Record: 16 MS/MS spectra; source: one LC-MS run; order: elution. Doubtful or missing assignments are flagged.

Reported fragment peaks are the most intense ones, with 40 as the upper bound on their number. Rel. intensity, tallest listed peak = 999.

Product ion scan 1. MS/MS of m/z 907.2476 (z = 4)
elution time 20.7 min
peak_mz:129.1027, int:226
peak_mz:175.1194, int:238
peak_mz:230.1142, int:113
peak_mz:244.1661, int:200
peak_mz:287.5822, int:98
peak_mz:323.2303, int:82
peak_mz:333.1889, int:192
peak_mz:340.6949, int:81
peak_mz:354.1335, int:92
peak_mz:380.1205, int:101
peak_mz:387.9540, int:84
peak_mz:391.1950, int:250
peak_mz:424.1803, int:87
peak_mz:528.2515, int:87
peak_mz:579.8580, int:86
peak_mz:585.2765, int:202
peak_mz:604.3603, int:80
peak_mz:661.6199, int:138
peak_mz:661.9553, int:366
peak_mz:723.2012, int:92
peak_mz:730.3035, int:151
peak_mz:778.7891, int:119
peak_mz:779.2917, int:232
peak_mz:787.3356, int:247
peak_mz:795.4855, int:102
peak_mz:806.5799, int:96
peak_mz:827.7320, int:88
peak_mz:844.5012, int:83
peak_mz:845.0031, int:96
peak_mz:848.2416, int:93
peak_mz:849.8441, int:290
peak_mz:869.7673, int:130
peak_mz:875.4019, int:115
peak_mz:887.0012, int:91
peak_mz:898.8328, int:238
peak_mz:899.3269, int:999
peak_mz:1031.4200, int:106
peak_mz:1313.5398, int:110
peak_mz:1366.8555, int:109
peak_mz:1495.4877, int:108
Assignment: no peptide assigned
Neutral mass: 3624.961 Da

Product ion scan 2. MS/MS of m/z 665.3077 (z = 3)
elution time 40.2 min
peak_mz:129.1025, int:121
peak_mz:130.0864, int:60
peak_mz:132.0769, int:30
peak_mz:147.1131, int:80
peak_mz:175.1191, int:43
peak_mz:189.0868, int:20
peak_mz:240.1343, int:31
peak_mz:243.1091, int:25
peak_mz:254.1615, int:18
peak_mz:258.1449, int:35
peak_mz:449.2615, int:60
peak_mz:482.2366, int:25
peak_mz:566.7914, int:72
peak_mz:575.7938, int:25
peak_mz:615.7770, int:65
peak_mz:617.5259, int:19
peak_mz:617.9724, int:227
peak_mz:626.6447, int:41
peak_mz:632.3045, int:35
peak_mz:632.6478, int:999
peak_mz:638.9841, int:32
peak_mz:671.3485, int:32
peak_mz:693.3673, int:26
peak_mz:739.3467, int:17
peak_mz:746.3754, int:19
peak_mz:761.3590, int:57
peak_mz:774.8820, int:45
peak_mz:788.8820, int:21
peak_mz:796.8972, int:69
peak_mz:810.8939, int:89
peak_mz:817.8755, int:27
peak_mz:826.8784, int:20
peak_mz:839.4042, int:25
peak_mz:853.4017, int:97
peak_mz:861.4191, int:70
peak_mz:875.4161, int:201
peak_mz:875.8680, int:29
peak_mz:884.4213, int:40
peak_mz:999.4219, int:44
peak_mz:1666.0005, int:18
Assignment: unknown
Neutral mass: 1992.901 Da

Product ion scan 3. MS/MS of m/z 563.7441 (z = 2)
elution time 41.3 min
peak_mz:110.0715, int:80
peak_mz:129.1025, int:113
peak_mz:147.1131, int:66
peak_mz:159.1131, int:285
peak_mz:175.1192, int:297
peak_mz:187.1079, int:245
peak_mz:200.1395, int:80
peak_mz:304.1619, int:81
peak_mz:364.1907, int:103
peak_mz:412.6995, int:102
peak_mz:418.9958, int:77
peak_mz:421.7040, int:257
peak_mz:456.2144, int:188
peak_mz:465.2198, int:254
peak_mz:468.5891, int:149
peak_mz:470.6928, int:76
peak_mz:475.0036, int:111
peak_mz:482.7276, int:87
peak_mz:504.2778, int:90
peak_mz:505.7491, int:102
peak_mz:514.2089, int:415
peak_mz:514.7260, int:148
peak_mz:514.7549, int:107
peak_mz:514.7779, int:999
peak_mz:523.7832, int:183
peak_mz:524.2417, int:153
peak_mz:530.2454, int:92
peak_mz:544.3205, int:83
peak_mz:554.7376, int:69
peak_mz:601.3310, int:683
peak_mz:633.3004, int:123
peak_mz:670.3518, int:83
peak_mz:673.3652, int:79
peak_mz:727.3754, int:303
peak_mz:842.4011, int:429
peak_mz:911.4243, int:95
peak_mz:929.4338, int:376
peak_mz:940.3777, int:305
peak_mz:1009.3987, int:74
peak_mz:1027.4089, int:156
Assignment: no confident match
Neutral mass: 1125.474 Da

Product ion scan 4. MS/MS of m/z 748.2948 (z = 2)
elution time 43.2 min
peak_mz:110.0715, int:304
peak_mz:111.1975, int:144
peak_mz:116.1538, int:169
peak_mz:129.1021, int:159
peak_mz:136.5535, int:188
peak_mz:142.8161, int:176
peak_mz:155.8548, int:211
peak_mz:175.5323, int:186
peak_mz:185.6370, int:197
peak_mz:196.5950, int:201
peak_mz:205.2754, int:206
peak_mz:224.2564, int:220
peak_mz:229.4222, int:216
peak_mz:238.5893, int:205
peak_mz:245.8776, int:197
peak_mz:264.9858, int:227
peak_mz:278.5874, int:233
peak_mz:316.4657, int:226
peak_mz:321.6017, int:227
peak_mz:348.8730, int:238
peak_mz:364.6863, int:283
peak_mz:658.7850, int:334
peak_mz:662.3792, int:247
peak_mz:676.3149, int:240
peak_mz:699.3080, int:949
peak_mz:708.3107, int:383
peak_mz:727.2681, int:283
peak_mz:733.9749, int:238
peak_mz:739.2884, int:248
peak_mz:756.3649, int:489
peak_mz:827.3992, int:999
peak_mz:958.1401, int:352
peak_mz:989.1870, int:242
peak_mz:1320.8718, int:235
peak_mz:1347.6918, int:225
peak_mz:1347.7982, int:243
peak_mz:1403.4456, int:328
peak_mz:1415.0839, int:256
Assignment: no peptide assigned
Neutral mass: 1494.575 Da

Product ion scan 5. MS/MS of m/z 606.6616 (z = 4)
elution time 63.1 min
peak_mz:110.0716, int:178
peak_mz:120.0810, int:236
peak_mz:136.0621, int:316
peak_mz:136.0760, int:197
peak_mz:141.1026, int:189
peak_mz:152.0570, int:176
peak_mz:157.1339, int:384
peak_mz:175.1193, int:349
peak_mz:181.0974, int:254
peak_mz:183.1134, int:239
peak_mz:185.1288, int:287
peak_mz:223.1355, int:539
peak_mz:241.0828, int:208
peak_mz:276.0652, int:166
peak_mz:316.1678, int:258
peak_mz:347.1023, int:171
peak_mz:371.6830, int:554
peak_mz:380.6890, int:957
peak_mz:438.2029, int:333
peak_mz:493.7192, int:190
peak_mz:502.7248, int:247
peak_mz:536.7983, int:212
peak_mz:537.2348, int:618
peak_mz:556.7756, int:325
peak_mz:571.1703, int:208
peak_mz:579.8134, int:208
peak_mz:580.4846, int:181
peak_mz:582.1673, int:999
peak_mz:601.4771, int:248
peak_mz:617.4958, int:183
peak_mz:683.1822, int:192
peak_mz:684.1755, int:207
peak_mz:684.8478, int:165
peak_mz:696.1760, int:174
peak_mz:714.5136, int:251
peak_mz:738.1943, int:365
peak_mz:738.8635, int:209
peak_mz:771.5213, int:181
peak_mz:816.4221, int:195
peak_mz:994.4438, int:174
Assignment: not identified
Neutral mass: 2422.617 Da

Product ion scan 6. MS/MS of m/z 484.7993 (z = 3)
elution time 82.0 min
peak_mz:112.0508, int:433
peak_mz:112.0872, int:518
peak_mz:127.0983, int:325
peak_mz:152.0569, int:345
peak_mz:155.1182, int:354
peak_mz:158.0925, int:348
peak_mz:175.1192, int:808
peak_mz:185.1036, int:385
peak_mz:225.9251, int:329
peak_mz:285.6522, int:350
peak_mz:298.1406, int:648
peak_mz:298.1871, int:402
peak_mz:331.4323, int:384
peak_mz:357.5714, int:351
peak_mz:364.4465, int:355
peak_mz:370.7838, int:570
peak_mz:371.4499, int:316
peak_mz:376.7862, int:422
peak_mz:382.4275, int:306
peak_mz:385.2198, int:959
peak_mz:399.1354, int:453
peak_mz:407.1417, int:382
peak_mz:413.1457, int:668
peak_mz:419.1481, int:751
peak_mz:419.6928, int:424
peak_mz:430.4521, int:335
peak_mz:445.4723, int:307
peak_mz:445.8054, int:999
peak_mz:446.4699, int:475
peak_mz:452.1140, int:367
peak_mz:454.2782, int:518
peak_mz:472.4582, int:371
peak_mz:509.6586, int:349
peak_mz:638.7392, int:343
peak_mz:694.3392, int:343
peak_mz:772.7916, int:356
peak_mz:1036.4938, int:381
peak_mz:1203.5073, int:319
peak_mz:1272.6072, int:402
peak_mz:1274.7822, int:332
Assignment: unassigned
Neutral mass: 1451.376 Da

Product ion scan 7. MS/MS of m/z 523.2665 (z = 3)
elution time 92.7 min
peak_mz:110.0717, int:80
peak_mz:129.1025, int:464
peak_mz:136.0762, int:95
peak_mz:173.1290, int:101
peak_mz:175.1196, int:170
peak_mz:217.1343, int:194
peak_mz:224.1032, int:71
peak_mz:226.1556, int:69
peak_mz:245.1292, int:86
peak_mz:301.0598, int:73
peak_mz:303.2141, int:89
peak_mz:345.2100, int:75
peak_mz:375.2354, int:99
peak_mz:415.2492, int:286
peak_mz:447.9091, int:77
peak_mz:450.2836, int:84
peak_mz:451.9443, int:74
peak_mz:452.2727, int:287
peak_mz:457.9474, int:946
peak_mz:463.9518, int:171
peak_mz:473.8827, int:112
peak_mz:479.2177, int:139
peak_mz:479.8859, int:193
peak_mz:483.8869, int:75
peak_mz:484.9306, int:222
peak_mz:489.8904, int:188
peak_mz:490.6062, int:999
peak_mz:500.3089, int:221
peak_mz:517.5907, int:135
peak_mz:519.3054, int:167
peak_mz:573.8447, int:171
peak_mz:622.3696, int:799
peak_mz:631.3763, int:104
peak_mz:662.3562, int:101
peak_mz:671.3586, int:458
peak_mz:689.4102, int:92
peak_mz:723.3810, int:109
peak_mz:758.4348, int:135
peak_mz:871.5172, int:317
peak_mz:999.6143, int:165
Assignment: KPFKLS(ph)GLS(ph)FKR
Confidence: fairly high, 95%
Theoretical neutral mass: 1566.7725 Da
Cleavages seen: 4 of 11
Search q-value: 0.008
Neutral mass: 1566.778 Da
Assigned peaks: y1 = 175.1196, y2 = 303.2141, y3 = 450.2836, b2 = 226.1556, y3-17^2 = 217.1343, y4-98 = 519.3054, y6-98 = 689.4102, y6-98^2 = 345.2100, y11-98^2 = 671.3586, prec-98^3 = 490.6062, prec-17^3 = 517.5907

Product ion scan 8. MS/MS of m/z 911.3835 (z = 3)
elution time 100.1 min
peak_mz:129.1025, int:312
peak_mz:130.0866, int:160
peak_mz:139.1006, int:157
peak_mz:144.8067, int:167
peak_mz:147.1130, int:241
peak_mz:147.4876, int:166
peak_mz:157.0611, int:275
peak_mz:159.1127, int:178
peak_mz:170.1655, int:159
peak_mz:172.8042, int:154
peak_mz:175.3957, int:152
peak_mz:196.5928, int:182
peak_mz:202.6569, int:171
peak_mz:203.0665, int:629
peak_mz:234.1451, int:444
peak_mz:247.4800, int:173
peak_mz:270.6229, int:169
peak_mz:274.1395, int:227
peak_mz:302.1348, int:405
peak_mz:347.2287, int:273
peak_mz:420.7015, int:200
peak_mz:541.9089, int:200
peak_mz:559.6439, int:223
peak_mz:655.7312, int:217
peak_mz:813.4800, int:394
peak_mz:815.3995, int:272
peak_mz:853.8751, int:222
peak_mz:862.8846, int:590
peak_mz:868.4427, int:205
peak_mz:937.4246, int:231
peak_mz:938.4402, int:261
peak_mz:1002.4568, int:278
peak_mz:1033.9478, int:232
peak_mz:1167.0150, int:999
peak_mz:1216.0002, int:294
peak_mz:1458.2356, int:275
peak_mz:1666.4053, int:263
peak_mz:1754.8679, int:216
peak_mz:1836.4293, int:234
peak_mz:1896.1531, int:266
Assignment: SDVSDQEEDEESERC(cam)PVS(ph)INLSK
Confidence: medium, 70%
Next best: SDVSDQEEDEES(ph)ERC(cam)PVSINLSK (very low, 20%)
Neutral mass: 2731.129 Da
Assigned peaks, taking the likeliest candidate: y1 = 147.1130, y2 = 234.1451, y3 = 347.2287, y20^2 = 1216.0002, b2 = 203.0665, b3 = 302.1348, y1-18 = 129.1025, y1-17 = 130.0866, y14-98^2 = 815.3995, y20-98^2 = 1167.0150, a3 = 274.1395

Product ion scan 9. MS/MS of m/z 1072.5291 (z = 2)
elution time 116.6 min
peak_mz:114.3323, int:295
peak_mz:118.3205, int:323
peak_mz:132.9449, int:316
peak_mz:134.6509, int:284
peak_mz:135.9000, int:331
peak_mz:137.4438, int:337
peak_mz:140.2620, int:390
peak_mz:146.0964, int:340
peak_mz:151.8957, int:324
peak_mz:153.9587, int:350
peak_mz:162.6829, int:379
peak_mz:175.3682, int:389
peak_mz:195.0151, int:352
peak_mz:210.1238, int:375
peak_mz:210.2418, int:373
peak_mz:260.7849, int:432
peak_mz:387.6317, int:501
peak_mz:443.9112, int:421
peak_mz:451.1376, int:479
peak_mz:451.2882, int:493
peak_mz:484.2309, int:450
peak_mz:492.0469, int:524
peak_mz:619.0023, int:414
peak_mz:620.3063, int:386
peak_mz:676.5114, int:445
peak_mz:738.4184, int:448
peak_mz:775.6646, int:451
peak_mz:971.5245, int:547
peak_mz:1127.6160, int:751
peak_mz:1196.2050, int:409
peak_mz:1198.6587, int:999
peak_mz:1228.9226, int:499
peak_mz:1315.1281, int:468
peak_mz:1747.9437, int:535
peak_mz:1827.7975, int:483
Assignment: AS(ph)PAGTAGGPVAGVATAGTGPVAAR
Confidence: very low, 35%
Next best: ASPAGT(ph)AGGPVAGVATAGTGPVAAR (very low, 25%)
Neutral mass: 2143.044 Da
Assigned peaks, taking the likeliest candidate: y11 = 971.5245, y13 = 1127.6160, y14 = 1198.6587

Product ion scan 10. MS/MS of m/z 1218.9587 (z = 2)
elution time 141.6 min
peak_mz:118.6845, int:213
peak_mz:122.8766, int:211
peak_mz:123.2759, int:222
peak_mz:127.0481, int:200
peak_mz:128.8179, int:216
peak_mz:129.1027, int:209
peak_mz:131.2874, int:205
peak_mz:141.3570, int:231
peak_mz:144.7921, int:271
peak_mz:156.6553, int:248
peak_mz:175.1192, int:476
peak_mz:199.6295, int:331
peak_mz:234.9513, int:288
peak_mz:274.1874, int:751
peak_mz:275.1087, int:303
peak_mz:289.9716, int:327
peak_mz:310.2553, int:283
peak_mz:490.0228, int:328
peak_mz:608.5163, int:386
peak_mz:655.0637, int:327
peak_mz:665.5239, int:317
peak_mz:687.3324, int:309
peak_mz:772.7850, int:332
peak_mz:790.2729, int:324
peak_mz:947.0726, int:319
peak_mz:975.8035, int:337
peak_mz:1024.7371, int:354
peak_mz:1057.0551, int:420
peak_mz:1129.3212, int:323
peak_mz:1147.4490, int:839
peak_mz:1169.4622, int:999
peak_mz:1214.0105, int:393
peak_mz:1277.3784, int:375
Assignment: no peptide assigned
Neutral mass: 2435.903 Da

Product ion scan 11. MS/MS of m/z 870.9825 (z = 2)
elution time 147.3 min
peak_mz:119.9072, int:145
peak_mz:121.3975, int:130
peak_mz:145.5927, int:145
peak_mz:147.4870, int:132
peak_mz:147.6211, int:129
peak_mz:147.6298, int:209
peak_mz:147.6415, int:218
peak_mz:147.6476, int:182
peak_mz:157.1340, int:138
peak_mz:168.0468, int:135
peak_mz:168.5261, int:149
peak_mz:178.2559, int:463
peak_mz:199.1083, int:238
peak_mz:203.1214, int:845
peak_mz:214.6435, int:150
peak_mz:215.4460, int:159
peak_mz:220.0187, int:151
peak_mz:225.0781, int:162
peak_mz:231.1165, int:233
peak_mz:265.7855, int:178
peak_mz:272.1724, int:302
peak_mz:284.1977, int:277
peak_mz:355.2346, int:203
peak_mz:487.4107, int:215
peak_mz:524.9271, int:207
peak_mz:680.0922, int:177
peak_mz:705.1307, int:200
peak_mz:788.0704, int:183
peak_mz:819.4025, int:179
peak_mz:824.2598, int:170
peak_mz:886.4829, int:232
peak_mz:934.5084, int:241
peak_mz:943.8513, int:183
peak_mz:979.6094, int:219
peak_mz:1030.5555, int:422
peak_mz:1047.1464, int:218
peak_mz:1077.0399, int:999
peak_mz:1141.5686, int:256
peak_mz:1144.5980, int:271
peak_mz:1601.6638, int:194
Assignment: AIVAIENPADVSVISSR
Confidence: medium, 70%
Neutral mass: 1739.950 Da
Assigned peaks: y10 = 1030.5555, y11 = 1144.5980, b3 = 284.1977, b4 = 355.2346, a2 = 157.1340

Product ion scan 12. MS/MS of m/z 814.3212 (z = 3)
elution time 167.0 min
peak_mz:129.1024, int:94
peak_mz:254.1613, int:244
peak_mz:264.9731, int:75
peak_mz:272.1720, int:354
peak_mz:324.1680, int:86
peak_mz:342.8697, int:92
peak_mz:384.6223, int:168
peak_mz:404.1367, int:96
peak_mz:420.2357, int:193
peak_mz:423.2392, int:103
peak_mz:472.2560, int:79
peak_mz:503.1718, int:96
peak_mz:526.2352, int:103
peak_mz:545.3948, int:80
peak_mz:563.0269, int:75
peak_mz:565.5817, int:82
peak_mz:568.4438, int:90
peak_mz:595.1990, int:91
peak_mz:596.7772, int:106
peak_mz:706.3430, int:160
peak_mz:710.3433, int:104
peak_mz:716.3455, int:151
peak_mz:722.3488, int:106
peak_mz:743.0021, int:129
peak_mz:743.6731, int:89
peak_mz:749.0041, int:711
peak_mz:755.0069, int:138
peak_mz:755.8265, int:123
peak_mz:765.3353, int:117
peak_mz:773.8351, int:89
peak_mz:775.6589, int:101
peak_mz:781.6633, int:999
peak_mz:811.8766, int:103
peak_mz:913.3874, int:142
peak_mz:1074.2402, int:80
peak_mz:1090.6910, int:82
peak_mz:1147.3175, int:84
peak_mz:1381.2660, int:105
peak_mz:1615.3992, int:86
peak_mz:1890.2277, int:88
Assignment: not identified
Neutral mass: 2439.942 Da

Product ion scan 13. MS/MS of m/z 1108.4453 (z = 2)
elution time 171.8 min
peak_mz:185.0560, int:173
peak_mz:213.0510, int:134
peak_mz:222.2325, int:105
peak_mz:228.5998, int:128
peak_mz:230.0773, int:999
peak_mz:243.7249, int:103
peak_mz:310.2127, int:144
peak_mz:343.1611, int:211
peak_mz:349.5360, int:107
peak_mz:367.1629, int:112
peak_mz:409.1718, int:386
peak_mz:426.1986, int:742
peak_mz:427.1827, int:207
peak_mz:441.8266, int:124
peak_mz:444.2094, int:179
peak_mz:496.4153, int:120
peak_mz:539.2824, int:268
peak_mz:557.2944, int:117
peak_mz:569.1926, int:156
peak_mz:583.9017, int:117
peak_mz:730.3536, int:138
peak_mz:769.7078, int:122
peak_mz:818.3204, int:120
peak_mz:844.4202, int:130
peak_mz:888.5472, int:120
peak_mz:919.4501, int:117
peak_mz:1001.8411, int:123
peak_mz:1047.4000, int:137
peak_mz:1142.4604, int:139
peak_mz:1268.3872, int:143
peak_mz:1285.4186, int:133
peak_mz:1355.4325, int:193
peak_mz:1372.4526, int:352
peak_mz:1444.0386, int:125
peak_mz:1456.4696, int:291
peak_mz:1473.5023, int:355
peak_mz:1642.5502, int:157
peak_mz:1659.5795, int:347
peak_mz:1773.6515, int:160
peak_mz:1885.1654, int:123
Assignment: unassigned
Neutral mass: 2214.876 Da

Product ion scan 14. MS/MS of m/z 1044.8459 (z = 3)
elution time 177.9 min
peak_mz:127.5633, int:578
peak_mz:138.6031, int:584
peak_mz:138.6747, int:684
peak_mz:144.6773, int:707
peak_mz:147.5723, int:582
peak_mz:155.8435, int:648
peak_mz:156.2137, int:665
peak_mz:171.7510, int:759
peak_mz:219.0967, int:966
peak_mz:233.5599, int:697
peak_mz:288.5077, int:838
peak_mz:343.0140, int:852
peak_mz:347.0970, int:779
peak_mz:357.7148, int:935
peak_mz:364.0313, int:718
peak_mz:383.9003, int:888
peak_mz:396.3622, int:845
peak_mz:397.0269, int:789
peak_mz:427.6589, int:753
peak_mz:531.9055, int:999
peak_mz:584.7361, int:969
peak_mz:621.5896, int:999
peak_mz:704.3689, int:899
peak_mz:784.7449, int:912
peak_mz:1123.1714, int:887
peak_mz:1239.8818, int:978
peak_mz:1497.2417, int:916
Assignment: no confident match
Neutral mass: 3131.516 Da

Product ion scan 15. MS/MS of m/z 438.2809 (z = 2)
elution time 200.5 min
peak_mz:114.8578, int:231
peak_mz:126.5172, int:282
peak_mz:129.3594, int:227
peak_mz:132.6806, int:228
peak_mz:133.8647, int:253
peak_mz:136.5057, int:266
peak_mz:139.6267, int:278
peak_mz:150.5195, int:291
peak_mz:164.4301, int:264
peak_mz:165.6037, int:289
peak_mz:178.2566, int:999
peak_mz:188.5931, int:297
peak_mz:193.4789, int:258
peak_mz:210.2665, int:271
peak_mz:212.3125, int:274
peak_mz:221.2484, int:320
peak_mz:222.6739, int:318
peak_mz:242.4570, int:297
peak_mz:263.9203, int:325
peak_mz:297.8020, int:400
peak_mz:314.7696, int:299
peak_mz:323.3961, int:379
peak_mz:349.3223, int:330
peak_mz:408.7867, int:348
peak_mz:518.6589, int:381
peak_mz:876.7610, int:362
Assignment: not identified
Neutral mass: 874.547 Da

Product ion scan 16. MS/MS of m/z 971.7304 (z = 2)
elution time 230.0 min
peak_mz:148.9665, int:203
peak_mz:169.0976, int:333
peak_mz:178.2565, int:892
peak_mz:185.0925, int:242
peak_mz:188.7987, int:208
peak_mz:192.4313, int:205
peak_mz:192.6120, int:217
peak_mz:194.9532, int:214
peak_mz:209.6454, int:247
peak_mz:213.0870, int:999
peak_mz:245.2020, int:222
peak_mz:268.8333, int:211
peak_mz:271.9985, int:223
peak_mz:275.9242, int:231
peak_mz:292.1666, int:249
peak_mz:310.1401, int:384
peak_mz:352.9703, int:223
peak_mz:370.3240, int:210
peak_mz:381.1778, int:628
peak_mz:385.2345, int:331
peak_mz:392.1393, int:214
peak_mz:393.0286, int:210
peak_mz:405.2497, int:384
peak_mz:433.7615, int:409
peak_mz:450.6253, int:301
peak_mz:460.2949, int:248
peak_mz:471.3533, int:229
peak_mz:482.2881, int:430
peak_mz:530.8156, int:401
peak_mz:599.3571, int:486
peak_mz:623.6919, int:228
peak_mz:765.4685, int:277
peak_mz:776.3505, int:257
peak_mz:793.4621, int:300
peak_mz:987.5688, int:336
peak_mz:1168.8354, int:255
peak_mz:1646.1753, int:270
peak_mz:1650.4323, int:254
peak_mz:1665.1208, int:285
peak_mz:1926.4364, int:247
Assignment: none found
Neutral mass: 1941.446 Da

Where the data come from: The sample derives from Mus musculus. Conditions of this sample: material: cerebellar neural progenitor cells (primary culture); extract: phosphopeptides. Protease for the digest: trypsin. Note that the instrument was LTQ Orbitrap Elite.